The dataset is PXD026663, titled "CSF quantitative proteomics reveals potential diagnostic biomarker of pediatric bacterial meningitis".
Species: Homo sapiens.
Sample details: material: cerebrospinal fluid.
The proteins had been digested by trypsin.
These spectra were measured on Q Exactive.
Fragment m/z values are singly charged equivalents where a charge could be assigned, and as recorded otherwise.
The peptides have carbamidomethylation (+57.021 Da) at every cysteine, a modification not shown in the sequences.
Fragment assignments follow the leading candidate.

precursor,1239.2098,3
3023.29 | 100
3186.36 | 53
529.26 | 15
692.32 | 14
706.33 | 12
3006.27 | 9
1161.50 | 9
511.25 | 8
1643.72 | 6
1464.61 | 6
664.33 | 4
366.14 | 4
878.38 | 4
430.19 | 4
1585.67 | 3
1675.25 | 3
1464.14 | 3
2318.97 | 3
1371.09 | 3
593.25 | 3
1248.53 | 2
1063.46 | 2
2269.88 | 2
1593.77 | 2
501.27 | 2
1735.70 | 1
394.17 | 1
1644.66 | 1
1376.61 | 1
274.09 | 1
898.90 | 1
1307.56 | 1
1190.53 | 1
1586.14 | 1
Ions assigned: 430.19 b4; 501.27 a5; 511.25 b5-H2O; 529.26 b5; 664.33 a6; 692.32 b6; 706.33 y6; 878.38 y8; 898.90 b15²⁺; 1161.50 y11; 1248.53 y12; 1464.14 y26²⁺; 1585.67 y28-NH3²⁺; 1643.72 y29²⁺; 1735.70 y16; 3006.27 y27-H2O
Putative peptide: ADDKVYPGEQYTYMLLATEEQSPGEGDGNCVTR plus a sodium ion in place of a proton (+21.982 Da), site not determined, tentative
Precursor neutral mass: 3714.608 Da